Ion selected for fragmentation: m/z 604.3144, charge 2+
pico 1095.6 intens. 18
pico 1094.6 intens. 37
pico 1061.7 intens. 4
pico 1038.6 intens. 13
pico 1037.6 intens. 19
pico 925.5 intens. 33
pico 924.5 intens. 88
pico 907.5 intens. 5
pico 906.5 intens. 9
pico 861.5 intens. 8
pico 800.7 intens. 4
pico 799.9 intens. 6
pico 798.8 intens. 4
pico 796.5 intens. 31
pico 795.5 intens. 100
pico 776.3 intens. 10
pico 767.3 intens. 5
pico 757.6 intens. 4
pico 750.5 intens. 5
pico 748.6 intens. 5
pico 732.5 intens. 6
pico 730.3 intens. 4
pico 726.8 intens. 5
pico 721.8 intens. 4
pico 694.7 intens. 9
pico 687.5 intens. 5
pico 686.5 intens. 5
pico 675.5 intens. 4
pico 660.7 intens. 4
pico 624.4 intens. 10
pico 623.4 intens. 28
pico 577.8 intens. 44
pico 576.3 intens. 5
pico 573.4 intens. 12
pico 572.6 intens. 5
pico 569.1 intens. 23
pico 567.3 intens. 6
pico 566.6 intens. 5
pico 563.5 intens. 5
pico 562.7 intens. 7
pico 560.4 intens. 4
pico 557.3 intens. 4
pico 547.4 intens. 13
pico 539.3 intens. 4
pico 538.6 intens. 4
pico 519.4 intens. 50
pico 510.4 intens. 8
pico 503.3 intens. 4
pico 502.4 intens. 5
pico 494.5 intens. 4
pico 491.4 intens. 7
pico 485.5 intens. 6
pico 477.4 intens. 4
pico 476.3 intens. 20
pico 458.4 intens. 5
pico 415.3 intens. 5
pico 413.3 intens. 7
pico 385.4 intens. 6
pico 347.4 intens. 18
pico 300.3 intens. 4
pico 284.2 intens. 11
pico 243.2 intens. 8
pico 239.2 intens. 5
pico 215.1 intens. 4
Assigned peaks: y3 +SLK 347.4; y4 +E 476.3; y5 +F 623.4; y6 +D[+57.0215] 795.5; y7 +E 924.5; y8 +L 1037.6; y8(2+) 519.4; y9 +G 1094.6; b3 +LGL 284.2; b4 +E 413.3; b6 +D[+57.0215]F 732.5; b7 +E 861.5; b9 +SL 1061.7; y2-NH3 243.2; y4-H2O 458.4; y7-H2O 906.5; y8-H2O(2+) 510.4; b5-H2O 567.3; a4 385.4; y4 13C 477.4; y5 13C 624.4; y6 13C 796.5; y7 13C 925.5; y8 13C 1038.6; y9 13C 1095.6
Plausible peptides:
1. LGLED[+57.0215]FESLK (90%)
Modifications: carbamidomethylation on D5 | Formula: C54H86N12O19 | Precursor error: +0.9 ppm | Bond coverage: 8 of 9 | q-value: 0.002 | Species: Mus musculus | Precursor neutral mass: 1206.614 Da | Stretches of unproven order: S8-L9

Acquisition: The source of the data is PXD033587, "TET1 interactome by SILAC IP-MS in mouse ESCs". The sample comes from Mus musculus. Sample details: material: embryonic stem cells; silac mix: empty vector IP (light) vs Tet1 FLAG IP (heavy). Protease used: trypsin. Run on LTQ Orbitrap Velos, fragmented with CID. Expect fragment mass errors of up to 0.5 m/z.